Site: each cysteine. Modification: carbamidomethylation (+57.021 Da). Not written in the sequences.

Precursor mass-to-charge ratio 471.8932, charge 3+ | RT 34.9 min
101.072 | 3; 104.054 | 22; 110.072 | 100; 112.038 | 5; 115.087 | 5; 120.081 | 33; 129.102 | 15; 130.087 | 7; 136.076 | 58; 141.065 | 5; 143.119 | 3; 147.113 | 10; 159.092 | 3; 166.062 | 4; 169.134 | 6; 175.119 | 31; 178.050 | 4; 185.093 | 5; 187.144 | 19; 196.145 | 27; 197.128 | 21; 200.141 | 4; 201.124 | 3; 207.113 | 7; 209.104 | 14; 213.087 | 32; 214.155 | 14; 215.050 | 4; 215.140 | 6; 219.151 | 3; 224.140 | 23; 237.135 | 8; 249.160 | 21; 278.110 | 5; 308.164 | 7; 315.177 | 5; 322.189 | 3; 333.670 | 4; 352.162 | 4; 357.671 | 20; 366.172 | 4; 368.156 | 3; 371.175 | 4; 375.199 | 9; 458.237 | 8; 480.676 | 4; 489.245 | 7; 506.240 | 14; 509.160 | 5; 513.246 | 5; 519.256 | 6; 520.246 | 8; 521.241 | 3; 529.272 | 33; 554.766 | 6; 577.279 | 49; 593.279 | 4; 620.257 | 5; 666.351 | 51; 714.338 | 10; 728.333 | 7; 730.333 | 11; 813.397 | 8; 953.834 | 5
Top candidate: QLM[Oxidation]PDVHAMAER (confidence 99%)
Modifications: oxidation on M3; Chemical formula: C58H96N18O19S2; Calculated mass: 1412.6541 Da; Matched intensity: 38%; Bond coverage: 7 of 11; Measured neutral mass: 1412.658 Da; Stretches of unproven order: Q1-M3, P4-D5, A10-E11
Peak identities: a1 (101.072), imm. M (104.054), imm. H (110.072), y1 (175.119), a2 (214.155), b2-H2O (224.140), int DVH (352.162), y6(2+) (357.671), b3-H2O (371.175), y3 (375.199), y4 (506.240), y9(2+) (513.246), b9(2+) (520.246), y5 (577.279), y6 (714.338), y7 (813.397)

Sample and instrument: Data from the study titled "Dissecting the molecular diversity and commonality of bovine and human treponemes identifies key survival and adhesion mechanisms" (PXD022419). Recorded for this sample: organism: Treponema pedis; material: cell pellet. Protease: trypsin. Mass spectrometer: Q Exactive.